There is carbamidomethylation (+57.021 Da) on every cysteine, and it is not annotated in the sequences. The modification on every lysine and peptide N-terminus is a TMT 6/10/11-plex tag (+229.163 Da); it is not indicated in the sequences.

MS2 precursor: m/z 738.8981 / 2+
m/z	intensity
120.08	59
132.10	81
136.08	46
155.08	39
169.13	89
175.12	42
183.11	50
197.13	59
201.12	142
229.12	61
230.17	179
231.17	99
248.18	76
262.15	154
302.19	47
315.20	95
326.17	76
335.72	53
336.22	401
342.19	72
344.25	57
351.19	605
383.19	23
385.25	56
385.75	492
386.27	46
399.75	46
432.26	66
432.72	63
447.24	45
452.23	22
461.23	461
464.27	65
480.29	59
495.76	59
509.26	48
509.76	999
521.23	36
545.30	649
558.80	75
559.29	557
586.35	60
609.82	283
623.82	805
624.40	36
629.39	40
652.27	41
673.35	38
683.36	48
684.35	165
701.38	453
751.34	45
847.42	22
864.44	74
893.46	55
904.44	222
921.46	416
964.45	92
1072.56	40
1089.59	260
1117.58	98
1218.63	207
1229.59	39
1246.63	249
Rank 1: RAEDYGPVEVI 99%
Chemical formula: C63[13C]4H106N15[15N]O21
Error: -0.4 ppm
Matched intensity: 61%
Protein match: Putative lipid scramblase CLPTM1 (CLPTM1, O96005)
Organism: Homo sapiens
Peptide ends: one end was not made by the enzyme
Order taken from the database: A2-E3
Annotated peaks: 132.10 y1+, 231.17 y2+, 386.27 b1+, 586.35 b3+, 701.38 b4+, 864.44 b5+, 432.72 b5++, 921.46 b6+, 461.23 b6++, 509.76 b7++, 1117.58 b8+, 559.29 b8++, 1246.63 b9+, 623.82 b9++, 673.35 b10++, 683.36 b4-H2O+, 684.35 b4-NH3+, 847.42 b5-NH3+, 904.44 b6-NH3+, 452.23 b6-H2O++, 1229.59 b9-NH3+, 893.46 a6+, 1089.59 a8+, 1218.63 a9+, 155.08 int(GP), 169.13 int(PV-CO), 197.13 int(PV), 201.12 int(VE-CO), 229.12 int(VE), 326.17 int(PVE), 383.19 int(GPVE), 136.08 immonium Y, 230.17 cleaved tag

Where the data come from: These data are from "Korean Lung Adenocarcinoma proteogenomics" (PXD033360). Species of origin: Homo sapiens. Protein digestion was performed with trypsin. Data were collected with HCD fragmentation on Q Exactive.